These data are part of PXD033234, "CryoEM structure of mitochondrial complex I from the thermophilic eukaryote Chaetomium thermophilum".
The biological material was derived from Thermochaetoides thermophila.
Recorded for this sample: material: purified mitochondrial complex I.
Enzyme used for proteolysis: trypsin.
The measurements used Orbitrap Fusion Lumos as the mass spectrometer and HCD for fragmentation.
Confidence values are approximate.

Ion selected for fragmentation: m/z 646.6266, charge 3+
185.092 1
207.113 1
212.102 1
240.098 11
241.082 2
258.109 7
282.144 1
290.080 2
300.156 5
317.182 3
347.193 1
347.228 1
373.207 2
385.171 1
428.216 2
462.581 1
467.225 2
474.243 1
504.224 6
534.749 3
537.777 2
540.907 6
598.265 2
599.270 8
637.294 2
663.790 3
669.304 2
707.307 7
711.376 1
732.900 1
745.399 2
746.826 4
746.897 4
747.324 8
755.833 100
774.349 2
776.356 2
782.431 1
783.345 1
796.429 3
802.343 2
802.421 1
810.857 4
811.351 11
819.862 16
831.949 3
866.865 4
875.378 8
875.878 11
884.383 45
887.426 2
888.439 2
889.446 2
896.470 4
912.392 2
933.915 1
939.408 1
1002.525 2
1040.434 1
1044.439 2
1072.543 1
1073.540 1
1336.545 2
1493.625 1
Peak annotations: {"467.225": "y3", "598.265": "y4", "669.304": "y5", "783.345": "y6", "912.392": "y7", "534.749": "y8 2+", "599.270": "y9 2+", "663.790": "y10 2+", "707.307": "y11 2+", "755.833": "y12 2+", "819.862": "y13 2+", "884.383": "y14 2+", "933.915": "y15 2+", "300.156": "b3", "428.216": "b4", "1493.625": "y12-NH3", "746.826": "y12-H2O 2+", "747.324": "y12-NH3 2+", "810.857": "y13-H2O 2+", "811.351": "y13-NH3 2+", "875.378": "y14-H2O 2+", "875.878": "y14-NH3 2+", "282.144": "b3-H2O", "185.092": "int(PS)", "240.098": "int(EQ-H2O)", "258.109": "int(EQ)"}
First choice: AVEQPSEERENAMYER
ID confidence: confident
Other candidates: none in contention
PTMs: none | Monoisotopic mass: 1936.8585 Da | Precursor mass error: -0.3 ppm | Bond coverage: 13 of 15 | From protein: Uncharacterized protein (CTHT_0018780, G0S2X0) | Protein positions: 316-331 | Taxon: Chaetomium thermophilum | Neutral mass: 1936.858 Da